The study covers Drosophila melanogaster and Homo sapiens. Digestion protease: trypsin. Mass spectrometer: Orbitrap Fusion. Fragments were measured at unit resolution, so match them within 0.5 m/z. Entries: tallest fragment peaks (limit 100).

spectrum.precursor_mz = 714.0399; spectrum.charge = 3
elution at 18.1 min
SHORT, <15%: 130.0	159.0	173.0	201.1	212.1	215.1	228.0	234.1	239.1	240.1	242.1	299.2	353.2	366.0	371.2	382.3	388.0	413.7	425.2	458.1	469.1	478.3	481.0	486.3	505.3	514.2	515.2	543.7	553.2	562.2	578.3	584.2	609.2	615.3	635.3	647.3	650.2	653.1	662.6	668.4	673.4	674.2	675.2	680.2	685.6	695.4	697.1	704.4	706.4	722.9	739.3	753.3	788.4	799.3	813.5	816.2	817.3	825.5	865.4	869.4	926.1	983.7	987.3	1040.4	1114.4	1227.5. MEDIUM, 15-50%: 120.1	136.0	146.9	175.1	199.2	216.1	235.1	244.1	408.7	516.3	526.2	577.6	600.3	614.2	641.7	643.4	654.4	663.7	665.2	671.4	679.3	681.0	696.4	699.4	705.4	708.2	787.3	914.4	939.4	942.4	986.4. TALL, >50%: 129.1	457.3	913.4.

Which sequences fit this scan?
KQEEKVEDGALPHYLLDR [confident]

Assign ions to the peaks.
175.1 -> y1; 516.3 -> y4; 679.3 -> y5; 913.4 -> y7; 457.3 -> y7 2+; 635.3 -> y11 2+; 813.5 -> y14 2+; 942.4 -> y16 2+; 129.1 -> b2 2+; 986.4 -> b8; 1114.4 -> b10; 1227.5 -> b11; 614.2 -> b11 2+; 926.1 -> b16 2+; 983.7 -> b17 2+; 239.1 -> b2-H2O; 708.2 -> precursor-H2O 3+; 136.0 -> imm(Y); 680.2 -> y5 M+1; 914.4 -> y7 M+1; 987.3 -> b8 M+1

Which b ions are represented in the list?
b2, b8, b10, b11, b16 and b17.

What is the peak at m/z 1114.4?
At m/z 1114.4: b10, corresponding to the first 10 residues (KQEEKVEDGA), charge 1+.

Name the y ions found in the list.
y1, y4, y5, y7, y11, y14 and y16.